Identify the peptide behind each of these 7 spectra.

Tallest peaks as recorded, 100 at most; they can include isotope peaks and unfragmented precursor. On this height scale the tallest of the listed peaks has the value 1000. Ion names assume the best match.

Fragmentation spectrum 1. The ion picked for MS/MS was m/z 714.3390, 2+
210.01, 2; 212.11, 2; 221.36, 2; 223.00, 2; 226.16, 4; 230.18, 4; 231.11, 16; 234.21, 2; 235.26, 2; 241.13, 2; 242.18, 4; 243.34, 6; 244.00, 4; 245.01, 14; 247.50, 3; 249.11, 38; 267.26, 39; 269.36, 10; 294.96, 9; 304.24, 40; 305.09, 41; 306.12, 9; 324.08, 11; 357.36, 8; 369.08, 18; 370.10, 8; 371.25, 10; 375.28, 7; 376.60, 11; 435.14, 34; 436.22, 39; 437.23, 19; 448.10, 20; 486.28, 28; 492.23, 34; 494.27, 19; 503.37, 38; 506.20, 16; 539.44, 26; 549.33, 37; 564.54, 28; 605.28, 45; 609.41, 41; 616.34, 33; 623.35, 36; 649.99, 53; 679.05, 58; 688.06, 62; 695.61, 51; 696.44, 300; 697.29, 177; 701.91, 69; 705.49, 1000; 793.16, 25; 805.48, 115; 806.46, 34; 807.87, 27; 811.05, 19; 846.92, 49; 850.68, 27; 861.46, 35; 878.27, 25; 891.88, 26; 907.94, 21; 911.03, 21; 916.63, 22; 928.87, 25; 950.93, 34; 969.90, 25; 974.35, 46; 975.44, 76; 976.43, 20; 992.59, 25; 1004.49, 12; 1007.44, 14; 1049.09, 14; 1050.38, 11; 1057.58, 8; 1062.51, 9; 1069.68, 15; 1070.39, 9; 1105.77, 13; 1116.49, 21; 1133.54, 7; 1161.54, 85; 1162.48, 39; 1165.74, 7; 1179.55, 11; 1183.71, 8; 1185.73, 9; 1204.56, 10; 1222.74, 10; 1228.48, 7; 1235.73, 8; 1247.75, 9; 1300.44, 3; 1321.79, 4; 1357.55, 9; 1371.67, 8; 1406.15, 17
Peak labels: {"436.22": "y3", "549.33": "y4", "805.48": "y7", "1161.54": "y11", "649.99": "y12²⁺", "267.26": "b2", "623.35": "b6", "992.59": "b10", "249.11": "b2-H2O", "435.14": "b4-H2O", "492.23": "b5-H2O", "605.28": "b6-H2O", "861.46": "b9-H2O", "705.49": "p-H2O²⁺", "806.46": "y7+i", "1162.48": "y11+i"}
Plausible peptides: {"EHGEGIANAIC(+57.02)TR": "99%"}
Chemical formula: C57H94N20O21S | Calculated mass: 1426.6623 Da | Intensity explained: 46% | Bonds covered: 5 of 12 | Species: Arabidopsis thaliana

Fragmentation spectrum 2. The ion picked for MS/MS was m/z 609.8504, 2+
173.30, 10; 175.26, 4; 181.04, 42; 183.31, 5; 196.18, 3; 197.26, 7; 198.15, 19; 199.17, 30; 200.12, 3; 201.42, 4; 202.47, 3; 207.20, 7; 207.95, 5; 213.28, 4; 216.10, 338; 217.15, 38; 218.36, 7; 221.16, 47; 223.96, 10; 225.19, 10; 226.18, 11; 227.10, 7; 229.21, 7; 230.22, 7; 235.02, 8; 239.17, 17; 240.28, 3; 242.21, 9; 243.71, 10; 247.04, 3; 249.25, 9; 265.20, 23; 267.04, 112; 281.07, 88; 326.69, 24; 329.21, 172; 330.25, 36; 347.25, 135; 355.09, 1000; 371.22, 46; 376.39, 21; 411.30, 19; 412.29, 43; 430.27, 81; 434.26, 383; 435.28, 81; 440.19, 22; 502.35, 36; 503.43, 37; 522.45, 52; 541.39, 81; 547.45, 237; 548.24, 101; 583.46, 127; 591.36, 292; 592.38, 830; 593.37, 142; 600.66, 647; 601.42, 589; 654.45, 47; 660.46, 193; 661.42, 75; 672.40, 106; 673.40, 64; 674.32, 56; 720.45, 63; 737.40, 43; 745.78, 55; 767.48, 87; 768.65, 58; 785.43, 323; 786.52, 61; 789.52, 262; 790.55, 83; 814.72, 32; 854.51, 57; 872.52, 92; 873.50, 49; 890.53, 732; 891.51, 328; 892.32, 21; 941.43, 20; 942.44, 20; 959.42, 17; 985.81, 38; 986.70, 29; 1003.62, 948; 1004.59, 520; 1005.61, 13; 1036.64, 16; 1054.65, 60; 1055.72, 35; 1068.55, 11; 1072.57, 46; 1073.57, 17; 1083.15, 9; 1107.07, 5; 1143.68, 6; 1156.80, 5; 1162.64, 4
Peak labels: {"347.25": "y3", "434.26": "y4", "547.45": "y5", "660.46": "y6", "789.52": "y7", "890.53": "y8", "1003.62": "y9", "502.35": "y9²⁺", "216.10": "b2", "329.21": "b3", "430.27": "b4", "672.40": "b6", "785.43": "b7", "872.52": "b8", "1072.57": "b10", "199.17": "b2-NH3", "412.29": "b4-H2O", "541.39": "b5-H2O", "654.45": "b6-H2O", "767.48": "b7-H2O", "854.51": "b8-H2O", "942.44": "b9-NH3", "1054.65": "b10-H2O", "600.66": "p-H2O²⁺", "435.28": "y4+i", "661.42": "y6+i", "786.52": "b7+i", "790.55": "y7+i", "891.51": "y8+i", "1004.59": "y9+i", "1073.57": "b10+i"}
Plausible peptides: {"SQLTEIISSIK": "99%"}
Chemical formula: C53H95N13O19 | Calculated mass: 1217.6867 Da | Intensity explained: 58% | Bonds covered: 8 of 10

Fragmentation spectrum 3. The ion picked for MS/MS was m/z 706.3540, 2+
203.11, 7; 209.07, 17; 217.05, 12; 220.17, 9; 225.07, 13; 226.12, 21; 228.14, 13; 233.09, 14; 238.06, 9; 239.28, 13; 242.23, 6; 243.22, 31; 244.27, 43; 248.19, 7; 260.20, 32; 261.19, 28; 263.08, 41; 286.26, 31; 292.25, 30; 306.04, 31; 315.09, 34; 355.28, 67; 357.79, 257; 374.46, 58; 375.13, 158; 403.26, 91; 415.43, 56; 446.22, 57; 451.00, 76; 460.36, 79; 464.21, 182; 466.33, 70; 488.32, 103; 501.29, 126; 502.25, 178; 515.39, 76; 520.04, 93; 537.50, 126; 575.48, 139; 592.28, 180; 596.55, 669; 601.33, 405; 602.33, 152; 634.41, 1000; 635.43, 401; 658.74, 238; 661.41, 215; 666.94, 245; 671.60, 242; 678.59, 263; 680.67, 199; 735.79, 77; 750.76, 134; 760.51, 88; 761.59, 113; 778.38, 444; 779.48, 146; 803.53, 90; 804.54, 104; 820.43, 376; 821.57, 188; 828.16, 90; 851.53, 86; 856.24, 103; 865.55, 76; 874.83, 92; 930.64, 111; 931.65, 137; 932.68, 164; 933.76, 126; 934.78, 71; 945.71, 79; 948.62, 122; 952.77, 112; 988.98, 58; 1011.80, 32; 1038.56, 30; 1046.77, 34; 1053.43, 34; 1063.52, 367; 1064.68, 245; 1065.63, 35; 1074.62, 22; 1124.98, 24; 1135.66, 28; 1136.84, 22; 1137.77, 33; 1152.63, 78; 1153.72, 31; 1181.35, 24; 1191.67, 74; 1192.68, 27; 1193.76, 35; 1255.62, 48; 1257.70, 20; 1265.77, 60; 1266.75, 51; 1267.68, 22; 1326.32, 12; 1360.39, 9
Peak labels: {"260.20": "y2", "537.50": "y4", "634.41": "y5", "820.43": "y6", "948.62": "y7", "1063.52": "y8", "1191.67": "y9", "596.55": "y9²⁺", "464.21": "b4", "592.28": "b5", "778.38": "b6", "1038.56": "b8", "1152.63": "b9", "242.23": "y2-H2O", "243.22": "y2-NH3", "203.11": "b2-H2O", "446.22": "b4-H2O", "635.43": "y5+i", "779.48": "b6+i", "821.57": "y6+i", "1064.68": "y8+i", "1153.72": "b9+i", "1192.68": "y9+i"}
Plausible peptides: {"GYKDQWPYNIK": "99%"}
Chemical formula: C67H94N16O18 | Calculated mass: 1410.6932 Da | Intensity explained: 43% | Bonds covered: 8 of 10 | Species: Arabidopsis thaliana

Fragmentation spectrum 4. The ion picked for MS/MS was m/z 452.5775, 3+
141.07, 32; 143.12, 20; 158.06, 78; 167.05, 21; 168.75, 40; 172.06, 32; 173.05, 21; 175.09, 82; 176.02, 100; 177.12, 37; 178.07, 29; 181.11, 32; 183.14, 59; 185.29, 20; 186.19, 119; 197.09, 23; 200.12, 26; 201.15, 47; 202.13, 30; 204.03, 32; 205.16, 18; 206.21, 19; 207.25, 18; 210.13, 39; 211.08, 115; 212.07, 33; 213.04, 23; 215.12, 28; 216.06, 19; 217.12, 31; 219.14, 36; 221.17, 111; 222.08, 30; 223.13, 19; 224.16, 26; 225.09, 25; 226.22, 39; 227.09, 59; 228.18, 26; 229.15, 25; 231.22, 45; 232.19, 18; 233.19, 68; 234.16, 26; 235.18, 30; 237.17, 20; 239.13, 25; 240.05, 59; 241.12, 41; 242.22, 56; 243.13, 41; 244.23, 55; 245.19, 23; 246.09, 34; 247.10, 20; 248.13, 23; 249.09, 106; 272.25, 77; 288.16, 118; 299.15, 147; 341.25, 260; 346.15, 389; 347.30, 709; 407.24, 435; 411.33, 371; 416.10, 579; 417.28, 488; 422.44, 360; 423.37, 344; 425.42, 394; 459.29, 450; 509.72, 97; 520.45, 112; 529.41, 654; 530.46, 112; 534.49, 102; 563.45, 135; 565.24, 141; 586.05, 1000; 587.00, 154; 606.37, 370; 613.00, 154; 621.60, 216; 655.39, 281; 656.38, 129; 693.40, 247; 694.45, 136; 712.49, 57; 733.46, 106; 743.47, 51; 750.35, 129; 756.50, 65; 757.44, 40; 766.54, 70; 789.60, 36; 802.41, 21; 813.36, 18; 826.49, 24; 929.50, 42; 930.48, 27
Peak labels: {"175.09": "y1", "346.15": "y3", "459.29": "y4", "606.37": "y5", "743.47": "y6", "929.50": "y8", "529.41": "y9²⁺", "586.05": "y10²⁺", "621.60": "y11²⁺", "186.19": "b2", "299.15": "b3", "750.35": "b7", "534.49": "b10²⁺", "520.45": "y9-H2O²⁺", "930.48": "y8+i"}
Plausible peptides: {"NALKGEHFLGNR": "99%"}
Chemical formula: C59H94N20O17 | Calculated mass: 1354.7106 Da | Intensity explained: 32% | Bonds covered: 10 of 11

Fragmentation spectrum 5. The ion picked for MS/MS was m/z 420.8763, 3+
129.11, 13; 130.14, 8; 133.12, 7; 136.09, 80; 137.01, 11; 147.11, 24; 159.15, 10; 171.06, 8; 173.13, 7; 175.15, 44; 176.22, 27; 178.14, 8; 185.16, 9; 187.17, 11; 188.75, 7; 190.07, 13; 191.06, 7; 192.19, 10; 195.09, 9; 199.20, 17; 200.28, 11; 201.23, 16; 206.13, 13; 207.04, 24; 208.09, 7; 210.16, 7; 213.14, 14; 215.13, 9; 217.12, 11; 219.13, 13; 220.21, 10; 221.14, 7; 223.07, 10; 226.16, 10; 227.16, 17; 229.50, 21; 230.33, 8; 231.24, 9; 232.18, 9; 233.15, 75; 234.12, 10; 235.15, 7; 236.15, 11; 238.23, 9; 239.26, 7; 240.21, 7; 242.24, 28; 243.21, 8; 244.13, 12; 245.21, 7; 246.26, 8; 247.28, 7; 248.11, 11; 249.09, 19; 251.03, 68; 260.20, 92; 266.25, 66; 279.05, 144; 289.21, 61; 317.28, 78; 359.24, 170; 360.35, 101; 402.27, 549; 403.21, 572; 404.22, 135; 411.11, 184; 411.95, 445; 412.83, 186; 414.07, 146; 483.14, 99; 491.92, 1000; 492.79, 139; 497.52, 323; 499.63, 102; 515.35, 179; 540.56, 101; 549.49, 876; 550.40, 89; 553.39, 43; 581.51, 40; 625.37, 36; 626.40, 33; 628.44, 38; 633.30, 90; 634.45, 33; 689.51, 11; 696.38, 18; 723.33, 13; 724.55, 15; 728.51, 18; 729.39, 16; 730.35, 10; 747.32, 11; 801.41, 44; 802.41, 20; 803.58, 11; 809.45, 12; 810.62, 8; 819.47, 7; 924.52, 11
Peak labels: {"175.15": "y1", "289.21": "y2", "402.27": "y3", "515.35": "y4", "628.44": "y5", "411.95": "y7²⁺", "491.92": "y8²⁺", "549.49": "y9²⁺", "279.05": "b2", "633.30": "b5", "317.28": "b5²⁺", "497.52": "y4-H2O", "540.56": "y9-H2O²⁺", "251.03": "a2", "411.11": "a3", "136.09": "imm Y", "634.45": "b5+i"}
Plausible peptides: {"YDC(+57.02)GHLLLNR": "99%"}
Chemical formula: C54H85N17O16S | Calculated mass: 1259.6081 Da | Intensity explained: 59% | Bonds covered: 8 of 9

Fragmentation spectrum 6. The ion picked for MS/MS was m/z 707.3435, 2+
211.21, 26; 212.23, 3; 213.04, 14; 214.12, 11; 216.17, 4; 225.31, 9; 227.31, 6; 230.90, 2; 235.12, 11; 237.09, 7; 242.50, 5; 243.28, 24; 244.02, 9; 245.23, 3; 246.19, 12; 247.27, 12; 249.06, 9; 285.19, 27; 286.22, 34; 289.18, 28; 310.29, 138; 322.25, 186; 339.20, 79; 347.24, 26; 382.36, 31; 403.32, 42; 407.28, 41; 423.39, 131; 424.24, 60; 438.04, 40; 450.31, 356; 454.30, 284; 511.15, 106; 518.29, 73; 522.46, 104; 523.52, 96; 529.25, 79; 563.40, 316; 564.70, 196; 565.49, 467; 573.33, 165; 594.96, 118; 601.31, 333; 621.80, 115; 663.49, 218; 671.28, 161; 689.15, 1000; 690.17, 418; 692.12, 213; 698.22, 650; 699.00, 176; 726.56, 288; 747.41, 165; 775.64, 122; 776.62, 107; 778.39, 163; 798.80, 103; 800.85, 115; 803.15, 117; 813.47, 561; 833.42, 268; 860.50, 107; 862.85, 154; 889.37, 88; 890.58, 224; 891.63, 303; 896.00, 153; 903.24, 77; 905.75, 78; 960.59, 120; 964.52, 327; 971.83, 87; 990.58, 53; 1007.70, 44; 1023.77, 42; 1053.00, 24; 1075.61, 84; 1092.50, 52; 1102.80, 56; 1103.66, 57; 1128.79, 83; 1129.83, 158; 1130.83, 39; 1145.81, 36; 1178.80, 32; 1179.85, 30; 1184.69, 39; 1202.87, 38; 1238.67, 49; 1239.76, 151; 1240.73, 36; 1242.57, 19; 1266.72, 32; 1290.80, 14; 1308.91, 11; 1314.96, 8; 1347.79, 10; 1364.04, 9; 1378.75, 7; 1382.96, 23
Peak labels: {"450.31": "y3", "563.40": "y4", "726.56": "y5", "813.47": "y6", "407.28": "y6²⁺", "960.59": "y7", "1075.61": "y8", "594.96": "y9²⁺", "339.20": "b3", "454.30": "b4", "601.31": "b5", "964.52": "b8", "1092.50": "b9", "1239.76": "b10", "671.28": "b6-NH3", "833.42": "b7-H2O", "573.33": "a5", "322.25": "y2 or b3-NH3", "698.22": "p-H2O²⁺", "1240.73": "b10+i"}
Plausible peptides: {"(-17.03)-QNLDFSYLQFR": "99%"}
Chemical formula: C66H92N16O19 | Calculated mass: 1412.6725 Da | Intensity explained: 39% | Bonds covered: 9 of 10

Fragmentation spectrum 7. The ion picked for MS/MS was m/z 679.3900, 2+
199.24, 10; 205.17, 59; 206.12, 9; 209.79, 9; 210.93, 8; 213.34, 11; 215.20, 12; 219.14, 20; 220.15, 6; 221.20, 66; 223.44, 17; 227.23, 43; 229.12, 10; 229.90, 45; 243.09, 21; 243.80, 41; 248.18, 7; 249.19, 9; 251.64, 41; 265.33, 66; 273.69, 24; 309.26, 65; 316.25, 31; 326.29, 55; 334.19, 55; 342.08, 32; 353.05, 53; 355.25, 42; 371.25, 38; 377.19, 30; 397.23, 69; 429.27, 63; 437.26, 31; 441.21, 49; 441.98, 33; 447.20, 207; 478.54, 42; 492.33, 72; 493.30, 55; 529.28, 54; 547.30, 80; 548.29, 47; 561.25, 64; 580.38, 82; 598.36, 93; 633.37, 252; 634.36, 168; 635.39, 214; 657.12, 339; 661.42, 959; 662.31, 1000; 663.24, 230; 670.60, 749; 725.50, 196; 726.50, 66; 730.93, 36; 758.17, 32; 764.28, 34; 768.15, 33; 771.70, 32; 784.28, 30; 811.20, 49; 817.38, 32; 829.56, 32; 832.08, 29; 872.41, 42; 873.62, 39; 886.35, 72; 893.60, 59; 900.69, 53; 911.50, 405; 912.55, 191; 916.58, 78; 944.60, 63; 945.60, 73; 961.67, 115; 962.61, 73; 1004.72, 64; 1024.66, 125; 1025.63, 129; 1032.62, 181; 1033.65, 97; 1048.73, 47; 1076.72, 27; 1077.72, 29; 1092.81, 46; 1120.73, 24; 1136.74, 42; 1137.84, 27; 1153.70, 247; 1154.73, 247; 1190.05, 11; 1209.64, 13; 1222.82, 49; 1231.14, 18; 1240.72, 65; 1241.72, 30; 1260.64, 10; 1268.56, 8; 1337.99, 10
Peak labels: {"205.17": "y2", "334.19": "y3", "447.20": "y4", "633.37": "y5", "961.67": "y9", "1032.62": "y10", "227.23": "b2", "326.29": "b3", "397.23": "b4", "725.50": "b8", "911.50": "b9", "1024.66": "b10", "1153.70": "b11", "1240.72": "b12", "316.25": "y3-H2O", "429.27": "y4-H2O", "893.60": "b9-H2O", "1222.82": "b12-H2O", "199.24": "a2", "670.60": "p-H2O²⁺", "726.50": "b8+i", "912.55": "b9+i", "962.61": "y9+i", "1033.65": "y10+i", "1241.72": "b12+i"}
Plausible peptides: {"LLVAGSLAWLESV": "99%"}
Chemical formula: C64H104N14O18 | Calculated mass: 1356.7653 Da | Intensity explained: 38% | Bonds covered: 8 of 12

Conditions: In terms of species, the sample is from Arabidopsis thaliana. The digesting enzyme was trypsin. The instrument used was LTQ Orbitrap Velos. Fragment tolerance: 0.5 m/z.